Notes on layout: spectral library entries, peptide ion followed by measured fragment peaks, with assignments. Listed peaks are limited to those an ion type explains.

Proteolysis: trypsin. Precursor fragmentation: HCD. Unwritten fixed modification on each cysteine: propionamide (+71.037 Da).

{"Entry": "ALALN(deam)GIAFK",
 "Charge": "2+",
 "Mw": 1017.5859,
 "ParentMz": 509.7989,
 "MZ": [84.081, 86.097, 120.081, 129.102, 130.086, 143.118, 147.112, 157.133, 171.113, 185.128, 201.123, 229.118, 256.165, 268.166, 286.140, 294.181, 357.177, 365.219, 535.322, 650.350, 763.433, 834.468],
 "rel_int": [15, 100, 24, 15, 5, 4, 8, 51, 3, 27, 8, 4, 6, 3, 3, 6, 4, 8, 5, 7, 4, 10],
 "ion": ["Imm-K-NH3", "Imm-L/I", "Imm-F", "y1-H2O", "y1-NH3", "internal GI-CO", "y1", "a2", "internal GI", "b2", "internal LN(deam)-CO", "internal LN(deam)", "b3", "y5++", "internal LN(deam)G", "y2", "internal ALN(deam)G", "y3", "y5", "y6", "y7", "y8"]}
Certainty: 99%